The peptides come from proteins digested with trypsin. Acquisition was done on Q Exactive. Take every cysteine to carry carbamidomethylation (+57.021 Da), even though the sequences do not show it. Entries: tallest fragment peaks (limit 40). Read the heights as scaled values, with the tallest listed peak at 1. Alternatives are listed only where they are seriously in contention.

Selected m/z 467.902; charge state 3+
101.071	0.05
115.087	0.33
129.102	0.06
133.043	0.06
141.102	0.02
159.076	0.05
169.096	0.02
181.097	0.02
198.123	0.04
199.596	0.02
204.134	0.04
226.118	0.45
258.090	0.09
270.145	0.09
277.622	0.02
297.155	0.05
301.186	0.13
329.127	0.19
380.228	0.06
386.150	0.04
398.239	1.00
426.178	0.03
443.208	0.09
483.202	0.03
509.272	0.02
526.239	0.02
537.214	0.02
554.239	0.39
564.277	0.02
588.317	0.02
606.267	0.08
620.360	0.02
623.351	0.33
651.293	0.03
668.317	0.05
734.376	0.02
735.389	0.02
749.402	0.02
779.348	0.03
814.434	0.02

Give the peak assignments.
mz,ion
101.071,immonium Q
129.102,y(1)-18
133.043,immonium C(cam)
141.102,a(2)
169.096,b(2)
198.123,PQ-28 internal
204.134,y(2)
226.118,PQ internal
258.090,PC internal
301.186,y(3)
329.127,b(3)
380.228,y(4)-18
386.150,CPQ internal
398.239,y(4)
426.178,b(4)
483.202,PCPQ internal
509.272,y(5)-17
537.214,b(5)-17
554.239,b(5)
623.351,y(6)
651.293,b(6)
734.376,y(7)-17
779.348,b(7)

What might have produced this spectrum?
APCPQPQPQPPGK
Chance of being right: 0.99

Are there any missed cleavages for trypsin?
Count: 0.

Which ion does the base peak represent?
Peak at m/z 398.239, assigned y(4): the last 4 residues (PPGK), charge 1+.